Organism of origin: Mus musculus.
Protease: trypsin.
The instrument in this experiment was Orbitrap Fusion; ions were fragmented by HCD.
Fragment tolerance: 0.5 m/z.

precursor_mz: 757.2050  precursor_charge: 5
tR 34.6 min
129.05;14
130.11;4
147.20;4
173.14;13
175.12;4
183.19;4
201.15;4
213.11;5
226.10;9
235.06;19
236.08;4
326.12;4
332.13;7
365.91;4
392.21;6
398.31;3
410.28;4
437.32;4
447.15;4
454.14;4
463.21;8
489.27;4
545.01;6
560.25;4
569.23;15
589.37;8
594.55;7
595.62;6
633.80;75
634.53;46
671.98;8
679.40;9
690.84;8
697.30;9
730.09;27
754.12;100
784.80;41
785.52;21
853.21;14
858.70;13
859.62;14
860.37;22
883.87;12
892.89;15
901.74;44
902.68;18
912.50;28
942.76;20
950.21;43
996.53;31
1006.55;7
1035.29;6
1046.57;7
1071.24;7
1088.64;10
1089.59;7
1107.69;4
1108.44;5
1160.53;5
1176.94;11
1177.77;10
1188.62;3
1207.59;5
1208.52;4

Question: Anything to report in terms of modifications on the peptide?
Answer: No reportable modification.

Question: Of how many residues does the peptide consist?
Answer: Residues: 35.

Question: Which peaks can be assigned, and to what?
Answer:
175.12 y(1)
392.21 y(7)++
912.50 y(8)
853.21 y(15)++
901.74 y(16)++
950.21 y(17)++
633.80 y(17)+++
1035.29 y(19)++
1176.94 y(22)++
883.87 y(25)+++
996.53 y(28)+++
235.06 b(2)
463.21 b(4)
697.30 b(6)
942.76 b(18)++
1108.44 b(21)++
1088.64 y(10)-H2O
332.13 b(3)-H2O
679.40 b(6)-H2O
1188.62 b(11)-NH3
784.80 y(22)+++ or y(14)++

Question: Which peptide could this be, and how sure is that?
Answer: HPDIYAVPIKAPKPDAGLPPHMSSRPPEPQKAPSR [0.99]